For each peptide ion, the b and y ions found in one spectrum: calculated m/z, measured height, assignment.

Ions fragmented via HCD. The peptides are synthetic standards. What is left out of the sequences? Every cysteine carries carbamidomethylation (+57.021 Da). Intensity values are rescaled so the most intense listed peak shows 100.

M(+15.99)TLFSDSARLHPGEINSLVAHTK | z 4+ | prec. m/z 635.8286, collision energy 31
147.113:13 y(1)
248.160:24 y(2)
249.090:49 b(2)
362.174:10 b(3)
385.219:29 y(3)
456.257:42 y(4)
555.325:83 y(5)
556.309:10 y(10)++
633.346:100 y(12)++
668.409:30 y(6)
678.024:31 y(19)+++
727.047:55 y(20)+++
755.441:43 y(7)
764.741:43 y(21)+++
779.870:14 b(14)++
798.424:11 y(22)+++
869.484:49 y(8)
936.949:11 b(17)++
1016.532:25 y(19)++

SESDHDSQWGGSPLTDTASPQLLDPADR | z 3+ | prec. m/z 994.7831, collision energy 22
458.236:43 y(4)
512.775:51 y(9)++
556.291:14 y(10)++
573.263:27 y(5)
686.347:16 y(6)
799.431:11 y(7)
855.439:39 y(16)++
900.869:28 b(17)++
936.388:32 b(18)++
979.904:33 b(19)++
1024.542:100 y(9)
1111.574:61 y(10)
1149.001:15 b(22)++
1182.611:16 y(11)
1205.543:30 b(23)++
1263.057:27 b(24)++
1273.472:38 b(12)
1398.686:11 y(13)
1499.734:14 y(14)
1958.800:12 b(19)

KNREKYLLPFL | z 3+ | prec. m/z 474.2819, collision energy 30
132.102:74 y(1)
279.170:23 y(2)
328.696:1 b(5)++
376.223:17 y(3)
399.246:1 b(3)
410.227:2 b(6)++
466.769:18 b(7)++
523.311:100 b(8)++
528.289:3 b(4)
571.838:52 b(9)++
645.372:63 b(10)++
656.384:2 b(5)
819.447:2 b(6)
932.531:6 b(7)
1045.615:13 b(8)

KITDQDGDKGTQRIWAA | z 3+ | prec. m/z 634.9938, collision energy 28
161.092:10 y(2)
242.186:7 b(2)
343.234:3 b(3)
347.171:3 y(3)
458.261:15 b(4)
515.793:8 y(9)++
580.283:2 b(11)++
601.817:23 y(11)++
616.357:3 y(5)
644.312:2 b(12)++
659.331:10 y(12)++
701.346:9 b(6)
722.363:5 b(13)++
723.360:24 y(13)++
744.415:5 y(6)
778.905:8 b(14)++
780.874:13 y(14)++
831.398:100 y(15)++
845.463:4 y(7)
871.945:6 b(15)++
873.395:8 b(8)
887.940:54 y(16)++
902.484:22 y(8)
907.463:6 b(16)++
1058.511:8 b(10)
1202.628:2 y(11)
1317.655:2 y(12)

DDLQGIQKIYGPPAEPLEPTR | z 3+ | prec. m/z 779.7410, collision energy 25
175.119:7 y(1)
231.061:7 b(2)
344.145:10 b(3)
356.703:21 y(6)++
373.219:23 y(3)
449.735:10 b(8)++
472.204:9 b(4)
502.262:4 y(4)
505.269:9 y(9)++
529.225:9 b(5)
553.796:100 y(10)++
582.306:22 y(11)++
616.320:15 b(11)++
642.309:19 b(6)
663.838:7 y(12)++
664.846:13 b(12)++
712.399:69 y(6)
770.368:14 b(7)
784.428:11 y(14)++
841.441:14 y(7)
848.457:20 y(15)++
898.463:12 b(8)
912.479:12 y(8)
933.510:45 y(17)++
997.539:12 y(18)++
1009.531:46 y(9)
1011.547:28 b(9)
1106.584:17 y(10)
1163.605:22 y(11)
1174.610:20 b(10)
1231.632:25 b(11)
1326.669:11 y(12)